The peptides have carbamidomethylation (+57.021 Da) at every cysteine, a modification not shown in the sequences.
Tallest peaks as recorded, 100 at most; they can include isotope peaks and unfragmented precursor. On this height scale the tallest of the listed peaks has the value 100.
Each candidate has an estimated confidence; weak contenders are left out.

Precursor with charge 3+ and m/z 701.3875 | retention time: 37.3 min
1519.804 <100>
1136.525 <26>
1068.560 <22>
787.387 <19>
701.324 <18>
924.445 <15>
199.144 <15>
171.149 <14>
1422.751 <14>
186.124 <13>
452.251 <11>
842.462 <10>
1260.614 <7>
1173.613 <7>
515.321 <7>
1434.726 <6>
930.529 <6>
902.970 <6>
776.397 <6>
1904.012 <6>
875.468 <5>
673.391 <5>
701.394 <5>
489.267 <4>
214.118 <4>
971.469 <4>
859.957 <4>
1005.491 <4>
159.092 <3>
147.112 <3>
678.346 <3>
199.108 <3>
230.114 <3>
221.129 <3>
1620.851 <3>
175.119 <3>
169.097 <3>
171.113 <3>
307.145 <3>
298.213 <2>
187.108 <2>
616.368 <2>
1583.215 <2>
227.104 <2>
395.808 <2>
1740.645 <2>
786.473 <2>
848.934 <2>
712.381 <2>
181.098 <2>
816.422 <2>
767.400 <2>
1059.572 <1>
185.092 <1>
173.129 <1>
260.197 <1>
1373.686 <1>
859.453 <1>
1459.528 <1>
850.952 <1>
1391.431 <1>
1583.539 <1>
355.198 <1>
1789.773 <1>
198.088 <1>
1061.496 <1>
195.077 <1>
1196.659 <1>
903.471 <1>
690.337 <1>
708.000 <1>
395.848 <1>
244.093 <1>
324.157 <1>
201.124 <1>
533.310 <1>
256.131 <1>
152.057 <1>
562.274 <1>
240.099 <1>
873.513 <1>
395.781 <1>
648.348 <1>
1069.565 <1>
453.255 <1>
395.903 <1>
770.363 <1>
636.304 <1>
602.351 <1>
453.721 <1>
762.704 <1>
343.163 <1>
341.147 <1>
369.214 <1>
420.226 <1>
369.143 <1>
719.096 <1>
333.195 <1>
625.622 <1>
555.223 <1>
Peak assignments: 147.112: y1 | 260.197: y2 | 515.321: y5 | 616.368: y6 | 842.462: y8 | 1068.560: y10 | 1196.659: y11 | 1422.751: y13 | 1519.804: y14 | 1620.851: y15 | 859.453: y16^2+ | 902.970: y17^2+ | 1904.012: y18 | 199.144: b2 | 298.213: b3 | 201.124: y4-17^2+ | 171.149: a2 | 169.097: int(VS-18) | 171.113: int(PT-28) | 181.098: int(PT-18) | 185.092: int(SP) | 187.108: int(VS) | 199.108: int(PT) | 227.104: int(PE) | 256.131: int(PSA) | 324.157: int(PPE) | 355.198: int(PEK) | 369.214: int(PSAI) | 452.251: int(PPEK) | 678.346: int(PPEKPE) | 453.255: int(PPEK) 13C | 903.471: y17^2+ 13C | 1069.565: y10 13C
Candidate: VVVSPTPPEKPEPETPSAIK [0.99]
Modified residues: none
Formula: C95H156N22O31
Monoisotopic mass: 2101.1307 Da
Mass error: +4.7 ppm
Intensity explained: 52%
Cleavages seen: 13 of 19
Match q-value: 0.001
Source protein: SPOR domain-containing protein (FUT82_03105, A0AAE6IRM6)
Measured neutral mass: 2101.141 Da

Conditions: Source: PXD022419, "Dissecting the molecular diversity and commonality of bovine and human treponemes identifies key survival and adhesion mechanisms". Recorded for this sample: organism: Treponema phagedenis; material: cell pellet. Cleavage enzyme: trypsin. Measured on Q Exactive.